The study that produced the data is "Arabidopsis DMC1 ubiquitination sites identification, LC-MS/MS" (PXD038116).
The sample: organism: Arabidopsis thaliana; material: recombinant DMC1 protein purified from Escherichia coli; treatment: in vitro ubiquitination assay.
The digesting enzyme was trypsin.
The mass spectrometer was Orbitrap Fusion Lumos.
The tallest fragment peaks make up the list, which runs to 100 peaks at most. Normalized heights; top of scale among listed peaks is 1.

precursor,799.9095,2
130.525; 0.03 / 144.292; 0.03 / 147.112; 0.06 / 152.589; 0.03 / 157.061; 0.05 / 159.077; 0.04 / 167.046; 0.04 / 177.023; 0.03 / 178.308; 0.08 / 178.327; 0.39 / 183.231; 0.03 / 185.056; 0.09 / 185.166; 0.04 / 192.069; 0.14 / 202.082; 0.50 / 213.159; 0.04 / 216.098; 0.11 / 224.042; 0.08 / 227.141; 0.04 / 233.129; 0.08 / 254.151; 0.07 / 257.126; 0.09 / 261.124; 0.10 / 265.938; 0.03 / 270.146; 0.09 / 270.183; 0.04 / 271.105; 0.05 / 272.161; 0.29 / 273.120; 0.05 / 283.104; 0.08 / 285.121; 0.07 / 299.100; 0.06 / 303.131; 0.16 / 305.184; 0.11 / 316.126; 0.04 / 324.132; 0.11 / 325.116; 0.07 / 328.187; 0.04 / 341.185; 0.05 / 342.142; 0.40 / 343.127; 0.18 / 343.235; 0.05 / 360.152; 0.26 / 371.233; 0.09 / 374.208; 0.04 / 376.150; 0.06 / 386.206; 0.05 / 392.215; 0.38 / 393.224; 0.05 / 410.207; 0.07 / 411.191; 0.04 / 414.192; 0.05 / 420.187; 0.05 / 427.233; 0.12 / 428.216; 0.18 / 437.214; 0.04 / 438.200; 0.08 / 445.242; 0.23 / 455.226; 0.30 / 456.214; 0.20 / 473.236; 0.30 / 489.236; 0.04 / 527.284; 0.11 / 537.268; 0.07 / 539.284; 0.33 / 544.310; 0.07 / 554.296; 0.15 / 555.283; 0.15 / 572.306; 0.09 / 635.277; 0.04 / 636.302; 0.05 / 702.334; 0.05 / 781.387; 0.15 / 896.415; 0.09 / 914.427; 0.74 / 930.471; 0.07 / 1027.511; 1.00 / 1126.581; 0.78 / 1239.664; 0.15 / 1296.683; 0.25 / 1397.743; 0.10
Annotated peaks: 147.112 -> y1, 159.077 -> internal TG, 185.056 -> b2-NH3, 185.166 -> internal LV-CO, 202.082 -> b2, 213.159 -> internal LV, 216.098 -> internal NT, 233.129 -> internal PY-CO, 254.151 -> internal TGL-H2O, 261.124 -> internal PY, 270.183 -> internal GLV, 272.161 -> internal TGL, 273.120 -> internal NTG, 285.121 -> b3-H2O, 303.131 -> b3, 305.184 -> y3, 328.187 -> internal VLD, 342.142 -> b4-H2O, 343.127 -> b4-NH3, 360.152 -> b4, 374.208 -> y4-H2O, 376.150 -> internal DPY, 386.206 -> internal NTGL, 392.215 -> y4, 445.242 -> a5, 455.226 -> b5-H2O, 456.214 -> b5-NH3, 473.236 -> b5, 489.236 -> internal LDPY, 539.284 -> y5, 544.310 -> a6, 554.296 -> b6-H2O, 555.283 -> b6-NH3, 572.306 -> b6, 781.387 -> y7-H2O, 896.415 -> y8-H2O, 914.427 -> y8, 1027.511 -> y9, 1126.581 -> y10, 1239.664 -> y11, 1296.683 -> y12, 1397.743 -> y13
Sequence: SNTGLVLDPYFSGTK (toss-up, 50%) / SNTGLVIDPYFSGTK (toss-up, 50%)